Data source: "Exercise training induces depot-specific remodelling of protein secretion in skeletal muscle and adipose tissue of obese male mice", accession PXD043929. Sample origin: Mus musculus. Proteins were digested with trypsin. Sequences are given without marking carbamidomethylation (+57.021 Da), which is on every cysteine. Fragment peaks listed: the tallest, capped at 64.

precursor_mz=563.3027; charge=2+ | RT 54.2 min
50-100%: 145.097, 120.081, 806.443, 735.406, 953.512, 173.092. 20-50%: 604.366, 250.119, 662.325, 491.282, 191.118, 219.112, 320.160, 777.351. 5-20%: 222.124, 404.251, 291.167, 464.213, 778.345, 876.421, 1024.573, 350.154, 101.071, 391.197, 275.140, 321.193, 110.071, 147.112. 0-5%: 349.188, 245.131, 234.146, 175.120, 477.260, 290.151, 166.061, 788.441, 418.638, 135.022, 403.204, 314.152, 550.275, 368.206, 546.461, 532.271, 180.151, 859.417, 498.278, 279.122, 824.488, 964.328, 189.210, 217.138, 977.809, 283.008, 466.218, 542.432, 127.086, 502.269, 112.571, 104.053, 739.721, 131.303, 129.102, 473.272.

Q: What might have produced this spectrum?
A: TAFAMLSLGSK (prob. 0.99)

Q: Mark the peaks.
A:
147.11 → y1 +K
234.15 → y2 +S
291.17 → y3 +G
404.25 → y4 +L
491.28 → y5 +S
604.37 → y6 +L
735.41 → y7 +M
368.21 → y7++
806.44 → y8 +A
953.51 → y9 +F
477.26 → y9++
173.09 → b2 +TA
320.16 → b3 +F
391.20 → b4 +A
129.10 → y1-H2O
473.27 → y5-H2O
145.10 → a2
191.12 → int AF-CO
217.14 → int ML-CO
219.11 → int AF
245.13 → int ML
290.15 → int AFA
350.15 → int FAM
104.05 → imm M
120.08 → imm F

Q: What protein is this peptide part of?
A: Alpha-1-antitrypsin 1-1 (Serpina1a, P07758), residues 77 to 87; the same sequence is also encoded elsewhere (other genes: 4).